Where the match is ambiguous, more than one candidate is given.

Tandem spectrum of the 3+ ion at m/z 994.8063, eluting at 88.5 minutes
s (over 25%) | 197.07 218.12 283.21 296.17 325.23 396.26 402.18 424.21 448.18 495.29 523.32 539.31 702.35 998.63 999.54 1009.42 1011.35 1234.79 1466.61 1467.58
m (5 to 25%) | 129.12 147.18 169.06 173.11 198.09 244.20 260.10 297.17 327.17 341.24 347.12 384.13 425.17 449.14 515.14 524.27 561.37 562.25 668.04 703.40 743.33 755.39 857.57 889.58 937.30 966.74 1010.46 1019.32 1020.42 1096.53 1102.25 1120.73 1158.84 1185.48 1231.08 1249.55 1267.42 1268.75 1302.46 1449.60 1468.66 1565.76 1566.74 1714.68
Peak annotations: 173.11 (y3^2 +LGR), 539.31 (y5 +PP), 702.35 (y6 +Y), 1267.42 (y11), 857.57 (y15^2), 998.63 (y18^2 +PGK), 1120.73 (y20^2 +MI), 1185.48 (y21^2 +E), 1234.79 (y22^2 +V), 260.10 (b3 +SGD), 402.18 (b5 +AA), 515.14 (b6 +I), 743.33 (b8 +VE), 966.74 (b19^2), 327.17 (y3-H2O), 424.21 (y4-H2O), 1249.55 (y11-H2O), 384.13 (b5-H2O), 425.17 (y4-H2O iso1), 703.40 (y6 iso1)
Candidate peptides:
  SGDAAIVEMIPGKPM(ox)CVESFSDYPPLGR, 0.90
Chemical formula: C130H204N32O42S3 | Protein's organism: Xenopus laevis | Precursor neutral mass: 2981.397 Da

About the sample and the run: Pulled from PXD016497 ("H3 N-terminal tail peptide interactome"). Organism: Xenopus laevis. Recorded for this sample: material: egg extract; extract: biotinylated H3.3 N-terminal tail peptide pull-down, streptavidin beads. The protein sample was treated with trypsin for digestion. Peptides were fragmented with HCD and the spectra were recorded on Orbitrap Fusion. Low-resolution MS/MS; allow 0.5 m/z on fragment masses.